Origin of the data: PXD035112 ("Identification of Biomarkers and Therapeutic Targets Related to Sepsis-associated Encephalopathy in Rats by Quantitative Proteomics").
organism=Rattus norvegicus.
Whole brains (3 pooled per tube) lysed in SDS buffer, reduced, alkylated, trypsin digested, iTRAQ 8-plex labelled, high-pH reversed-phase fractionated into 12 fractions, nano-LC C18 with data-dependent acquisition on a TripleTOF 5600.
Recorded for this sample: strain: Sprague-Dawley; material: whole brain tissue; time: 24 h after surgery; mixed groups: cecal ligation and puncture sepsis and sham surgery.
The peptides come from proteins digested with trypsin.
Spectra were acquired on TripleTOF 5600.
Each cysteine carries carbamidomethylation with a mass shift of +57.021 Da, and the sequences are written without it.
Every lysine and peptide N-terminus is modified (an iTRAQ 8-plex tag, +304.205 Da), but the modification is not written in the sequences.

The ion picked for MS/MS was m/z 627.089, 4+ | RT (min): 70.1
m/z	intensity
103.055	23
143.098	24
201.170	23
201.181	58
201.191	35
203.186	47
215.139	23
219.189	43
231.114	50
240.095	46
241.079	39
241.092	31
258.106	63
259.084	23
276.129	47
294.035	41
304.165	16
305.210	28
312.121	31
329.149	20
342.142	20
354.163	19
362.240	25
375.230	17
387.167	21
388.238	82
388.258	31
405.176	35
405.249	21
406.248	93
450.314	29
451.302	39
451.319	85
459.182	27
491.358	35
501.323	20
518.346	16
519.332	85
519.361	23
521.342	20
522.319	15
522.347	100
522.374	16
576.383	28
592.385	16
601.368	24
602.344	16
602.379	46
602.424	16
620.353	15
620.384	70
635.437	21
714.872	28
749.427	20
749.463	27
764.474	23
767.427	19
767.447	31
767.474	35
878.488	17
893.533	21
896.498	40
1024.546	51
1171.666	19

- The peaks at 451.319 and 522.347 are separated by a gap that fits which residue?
  That is a gap of 71.028, so it matches alanine (A) (residue mass 71.037).

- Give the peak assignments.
  451.319,y1 +K
522.347,y2 +A
635.437,y3 +L
764.474,y4 +E
893.533,y5 +E
519.332,b2 +TI
620.384,b3 +T
767.474,b4 +F
896.498,b5 +E
1024.546,b6 +Q
501.323,b2-H2O
602.379,b3-H2O
749.463,b4-H2O
878.488,b5-H2O
491.358,a2
592.385,a3
387.167,internal FEQ-H2O
405.176,internal FEQ
305.210,intact tag

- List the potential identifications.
  TITFEQFQEALEELAK, very high

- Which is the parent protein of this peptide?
  Tubulin polymerization-promoting protein (Tppp, D3ZQL7), residues 109 to 124.

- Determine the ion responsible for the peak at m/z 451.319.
  You are looking at y1 at m/z 451.319, which corresponds to the last residue (K), charge 1+.

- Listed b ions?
  b2, b3, b4, b5 and b6.

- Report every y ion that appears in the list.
  y1, y2, y3, y4 and y5.